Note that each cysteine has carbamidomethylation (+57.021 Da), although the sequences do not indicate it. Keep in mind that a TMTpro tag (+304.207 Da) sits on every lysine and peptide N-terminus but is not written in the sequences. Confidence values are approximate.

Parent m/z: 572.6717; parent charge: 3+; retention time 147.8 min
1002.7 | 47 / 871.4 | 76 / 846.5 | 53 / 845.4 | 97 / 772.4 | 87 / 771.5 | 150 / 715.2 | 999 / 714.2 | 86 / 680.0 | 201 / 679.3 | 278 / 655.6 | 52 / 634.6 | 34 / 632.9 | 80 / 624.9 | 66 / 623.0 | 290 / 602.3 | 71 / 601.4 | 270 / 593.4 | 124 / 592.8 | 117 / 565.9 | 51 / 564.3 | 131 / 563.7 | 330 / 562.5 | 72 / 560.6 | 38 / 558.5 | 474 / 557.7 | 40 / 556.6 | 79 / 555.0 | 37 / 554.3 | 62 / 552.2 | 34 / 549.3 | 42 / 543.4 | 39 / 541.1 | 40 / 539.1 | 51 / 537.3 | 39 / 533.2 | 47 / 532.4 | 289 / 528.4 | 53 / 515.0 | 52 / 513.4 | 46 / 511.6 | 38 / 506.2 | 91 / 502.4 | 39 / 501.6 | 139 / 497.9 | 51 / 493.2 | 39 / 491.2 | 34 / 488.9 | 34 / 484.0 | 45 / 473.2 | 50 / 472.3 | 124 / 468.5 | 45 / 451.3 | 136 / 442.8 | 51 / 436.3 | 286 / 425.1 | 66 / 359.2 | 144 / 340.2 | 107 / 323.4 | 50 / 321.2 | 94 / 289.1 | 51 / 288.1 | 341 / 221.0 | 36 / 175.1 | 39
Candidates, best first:
1) GAVPLEMLEIALR [99%]
Elemental formula: C71[13C]7H135N17[15N]2O21S; Calculated monoisotopic mass: 1714.9976 Da; Precursor mass error: -2.5 ppm; Matched intensity: 60%; Bond coverage: 8 of 12; Taxon: Homo sapiens; Neutral mass: 1714.993 Da; Order taken from the database: G1-V3, P4-E6
Fragment assignments:
mz,ion
175.1,y1
288.1,y2
359.2,y3
436.3,b6++
472.3,y4
473.2,y4 13C
501.6,b7++
532.4,b3
533.2,b3 13C
558.5,b8++
592.8,y10++
601.4,y5
602.3,y5 13C
623.0,b9++
679.3,b10++
715.2,b11++
771.5,b12++
845.4,y7
846.5,y7 13C
871.4,b6
1002.7,b7

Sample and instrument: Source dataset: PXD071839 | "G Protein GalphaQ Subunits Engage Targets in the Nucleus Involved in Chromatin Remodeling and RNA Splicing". In terms of species, the sample is from Homo sapiens. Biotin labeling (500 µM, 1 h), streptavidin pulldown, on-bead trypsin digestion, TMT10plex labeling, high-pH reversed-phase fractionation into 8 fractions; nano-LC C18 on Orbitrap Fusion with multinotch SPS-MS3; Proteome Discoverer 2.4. Sample conditions: strain: HEK293A; material: cells; extract: streptavidin pulldown of biotinylated proteins; multiplexed conditions: Galphaq(Q209L)-TurboID, Galphaq(wild type)-TurboID, TurboID-CaaX control. The sample was digested using trypsin. Spectra were recorded on Orbitrap Fusion using CID fragmentation. Expect fragment mass errors of up to 0.5 m/z.